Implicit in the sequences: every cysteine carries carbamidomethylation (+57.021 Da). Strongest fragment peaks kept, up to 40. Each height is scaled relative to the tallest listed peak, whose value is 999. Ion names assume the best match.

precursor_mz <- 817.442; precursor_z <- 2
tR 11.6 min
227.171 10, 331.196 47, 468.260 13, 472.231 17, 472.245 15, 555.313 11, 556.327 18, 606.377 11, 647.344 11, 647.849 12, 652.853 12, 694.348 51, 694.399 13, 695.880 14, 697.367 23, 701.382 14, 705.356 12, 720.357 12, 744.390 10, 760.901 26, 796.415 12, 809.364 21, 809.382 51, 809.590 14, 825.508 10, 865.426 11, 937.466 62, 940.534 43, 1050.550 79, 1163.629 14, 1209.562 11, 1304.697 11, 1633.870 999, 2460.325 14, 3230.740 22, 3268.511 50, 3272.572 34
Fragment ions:
mz,ion
331.196,y3 +PSK
468.260,y4 +H
694.348,y6 +PE
809.382,y7 +D
937.466,y8 +K
1050.550,y9 +L
1163.629,y10 +I
760.901,y13²⁺ +LDE
227.171,b2 +LL
825.508,b7
940.534,b8 +D
744.390,b13²⁺
1633.870,parent
Match: LLDEILKDPEHPSK, 0.99
Explained intensity: 78%
Backbone bonds with an ion: 10 of 13
Taxon: Mus musculus
Residues the ladder does not order: D3-E4, P9-E10, P12-S13

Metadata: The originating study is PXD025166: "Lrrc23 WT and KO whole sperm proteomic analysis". Species of origin: Mus musculus. Sample conditions: material: sperm; genotype: wild type; extract: urea lysate, trypsin digest. Proteins were subjected to digestion with trypsin. The instrument used was timsTOF Pro.